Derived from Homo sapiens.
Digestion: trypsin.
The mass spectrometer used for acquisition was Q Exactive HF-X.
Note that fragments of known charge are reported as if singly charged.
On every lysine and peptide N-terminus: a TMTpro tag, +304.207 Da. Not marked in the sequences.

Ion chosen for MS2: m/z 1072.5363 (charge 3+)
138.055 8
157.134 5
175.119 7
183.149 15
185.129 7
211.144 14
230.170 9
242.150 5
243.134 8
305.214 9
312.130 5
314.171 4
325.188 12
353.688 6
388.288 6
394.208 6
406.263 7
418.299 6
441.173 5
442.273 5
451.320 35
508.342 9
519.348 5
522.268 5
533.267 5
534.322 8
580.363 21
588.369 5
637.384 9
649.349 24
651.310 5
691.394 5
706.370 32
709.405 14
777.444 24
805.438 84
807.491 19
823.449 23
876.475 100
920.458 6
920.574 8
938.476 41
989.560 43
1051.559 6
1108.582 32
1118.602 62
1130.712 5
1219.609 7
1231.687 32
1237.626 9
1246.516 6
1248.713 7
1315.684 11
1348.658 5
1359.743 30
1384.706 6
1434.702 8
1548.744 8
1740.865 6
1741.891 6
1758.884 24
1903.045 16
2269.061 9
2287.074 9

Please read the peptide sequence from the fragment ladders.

The precursor's neutral mass is 3214.587 Da, given m/z 1072.5363 and charge 3+.

y series, reading in from the C-terminus, initial value water plus a proton (19.018):
y1 451.320: +432.302 = K(+304.21)
y2 580.363: +129.043 = E
y3 709.405: +129.042 = E
y4 823.449: +114.044 = N
y5 938.476: +115.027 = D
y6 1051.559: +113.083 = L/I
y7 1108.582: +57.023 = G
y8 1237.626: +129.044 = E
From the end of the y ladder to the whole peptide (MH+): 1977.97 = an unresolved gap

b ladder, starting at 1.007 for a proton, read from the N-terminus:
b1 406.263: +405.256 = T with the terminal +304.21
b2 534.322: +128.059 = Q
b3 649.349: +115.027 = D
b4 706.370: +57.021 = G
b5 805.438: +99.068 = V
b6 876.475: +71.037 = A
b7 989.560: +113.085 = L/I
b8 1118.602: +129.042 = E
b9 1231.687: +113.085 = L/I
b10 1359.743: +128.056 = Q

b 1359.743 plus y 1237.626 differs from the neutral mass plus two protons by 619.23 = an unresolved gap

Combined: TQDGVALELQ[619.23]EGLDNEEK. These steps give only the mass of each gap. Each L may be isoleucine.

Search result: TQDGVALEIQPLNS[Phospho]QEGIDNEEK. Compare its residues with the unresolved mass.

619.23: PLNS[Phospho]Q, 619.237 by calculation
The peptide's calculated mass is 3214.589 Da.

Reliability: 99%
Marked peaks:
* 876.475 = b6
* 805.438 = b5
* 1118.602 = b8
* 989.560 = b7
* 938.476 = y5
* 451.320 = y1
* 706.370 = b4
* 1231.687 = b9
* 1108.582 = y7
* 1359.743 = b10
* 777.444 = a5
* 649.349 = b3
* 1758.884 = y13-H3PO4
* 823.449 = y4
* 580.363 = y2
* 183.149 = internal-PL-CO
* 709.405 = y3
* 211.144 = internal-PL
* 325.188 = internal-PLN
* 1237.626 = y8
* 305.214 = tag ion
* 534.322 = b2
* 1434.702 = y10-H3PO4
* 1548.744 = y11-H3PO4
* 243.134 = internal-LE
* 185.129 = internal-AL
* 406.263 = b1
* 1219.609 = y8-H2O
* 920.458 = y5-H2O
* 1051.559 = y6
* 242.150 = internal-IQ
* 1348.658 = y9-NH3
* 691.394 = y3-H2O
* 157.134 = internal-AL-CO
* 314.171 = internal-ALE